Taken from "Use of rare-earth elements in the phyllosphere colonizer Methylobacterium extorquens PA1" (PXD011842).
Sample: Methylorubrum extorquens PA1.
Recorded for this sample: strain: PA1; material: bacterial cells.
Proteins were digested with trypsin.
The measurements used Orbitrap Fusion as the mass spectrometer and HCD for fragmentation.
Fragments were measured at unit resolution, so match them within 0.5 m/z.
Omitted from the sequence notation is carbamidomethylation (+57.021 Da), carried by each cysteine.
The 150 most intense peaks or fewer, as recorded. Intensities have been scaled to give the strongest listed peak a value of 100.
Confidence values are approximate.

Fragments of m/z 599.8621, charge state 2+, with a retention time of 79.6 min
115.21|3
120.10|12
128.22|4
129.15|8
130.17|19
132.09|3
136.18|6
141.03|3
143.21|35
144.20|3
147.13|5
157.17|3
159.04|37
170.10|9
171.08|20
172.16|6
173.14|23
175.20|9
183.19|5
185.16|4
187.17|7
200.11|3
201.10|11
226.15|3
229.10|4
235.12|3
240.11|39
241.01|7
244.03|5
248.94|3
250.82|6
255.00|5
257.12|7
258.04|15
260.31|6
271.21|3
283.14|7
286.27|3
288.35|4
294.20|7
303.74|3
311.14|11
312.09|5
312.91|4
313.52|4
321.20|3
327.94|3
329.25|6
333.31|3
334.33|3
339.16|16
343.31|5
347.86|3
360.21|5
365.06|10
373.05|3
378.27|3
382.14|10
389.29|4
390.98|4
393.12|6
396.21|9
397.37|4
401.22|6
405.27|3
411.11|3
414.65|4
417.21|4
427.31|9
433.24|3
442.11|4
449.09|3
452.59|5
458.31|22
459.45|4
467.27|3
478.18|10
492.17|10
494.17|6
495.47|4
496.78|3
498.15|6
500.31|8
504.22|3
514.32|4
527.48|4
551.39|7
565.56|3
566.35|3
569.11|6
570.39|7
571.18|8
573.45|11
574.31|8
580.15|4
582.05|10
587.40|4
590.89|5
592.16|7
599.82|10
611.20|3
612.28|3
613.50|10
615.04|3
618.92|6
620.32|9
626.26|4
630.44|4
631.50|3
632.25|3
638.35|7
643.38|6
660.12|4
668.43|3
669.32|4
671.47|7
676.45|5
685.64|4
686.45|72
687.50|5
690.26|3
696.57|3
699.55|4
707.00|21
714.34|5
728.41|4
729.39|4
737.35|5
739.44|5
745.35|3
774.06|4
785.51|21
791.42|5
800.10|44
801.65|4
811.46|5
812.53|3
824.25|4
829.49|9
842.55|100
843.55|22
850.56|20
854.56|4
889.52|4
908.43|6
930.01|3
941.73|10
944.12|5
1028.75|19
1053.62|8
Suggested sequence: GLSVGVIDGLIR
Match confidence: 99%
Also possible: none in contention
Monoisotopic mass: 1197.7081 Da
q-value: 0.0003
Observed mass: 1197.710 Da
Fragment assignments:
mz,ion
842.55,y8
686.45,y6
240.11,b3-18
143.21,a2
843.55,y8 isotope
458.31,y4
785.51,y7
171.08,b2
1028.75,y10
339.16,b4-18
258.04,b3
573.45,y5
941.73,y9
175.20,y1
396.21,b5-18
401.22,y3
329.25,a4
687.50,y6 isotope
459.45,y4 isotope
288.35,y2